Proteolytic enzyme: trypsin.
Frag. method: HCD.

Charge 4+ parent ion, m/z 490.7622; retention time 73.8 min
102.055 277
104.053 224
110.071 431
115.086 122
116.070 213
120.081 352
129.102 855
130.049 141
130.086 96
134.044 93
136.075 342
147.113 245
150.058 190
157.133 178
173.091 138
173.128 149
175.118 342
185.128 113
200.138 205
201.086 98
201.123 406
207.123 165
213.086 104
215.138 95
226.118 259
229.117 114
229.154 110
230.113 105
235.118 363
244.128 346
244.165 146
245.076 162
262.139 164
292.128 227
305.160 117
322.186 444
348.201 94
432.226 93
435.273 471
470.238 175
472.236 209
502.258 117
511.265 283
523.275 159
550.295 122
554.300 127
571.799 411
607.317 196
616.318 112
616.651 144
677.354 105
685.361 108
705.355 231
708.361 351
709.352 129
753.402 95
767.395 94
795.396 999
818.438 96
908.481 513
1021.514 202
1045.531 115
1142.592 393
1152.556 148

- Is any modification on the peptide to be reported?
  No reportable modification.

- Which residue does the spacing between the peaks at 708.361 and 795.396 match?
  The step is 87.035; serine (S) has residue mass 87.032 and matches it.

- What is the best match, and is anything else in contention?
  IADKYQVPHISTGDIFR (confidence 99%)

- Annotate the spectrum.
  110.071 → immonium H
120.081 → immonium F
136.075 → immonium Y
157.133 → a2+
173.128 → internal-IS-CO
175.118 → y1+
185.128 → b2+
201.123 → internal-IS
207.123 → internal-PH-CO
229.117 → internal-DI
235.118 → internal-PH
244.128 → internal-DK
292.128 → internal-YQ
305.160 → y2-NH3+
322.186 → y2+
348.201 → internal-PHI
435.273 → y3+
523.275 → y9++
550.295 → y4+
554.300 → y14+++
571.799 → y10++
607.317 → y5+
616.318 → y16+++
616.651 → y16+++ isotope
677.354 → b12++
685.361 → y12++
708.361 → y6+
795.396 → y7+
818.438 → b7+
908.481 → y8+
1045.531 → y9+
1142.592 → y10+

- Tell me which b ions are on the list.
  b2, b7 and b12.

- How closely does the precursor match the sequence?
  Theoretical m/z 490.7626; mass error -0.9 ppm.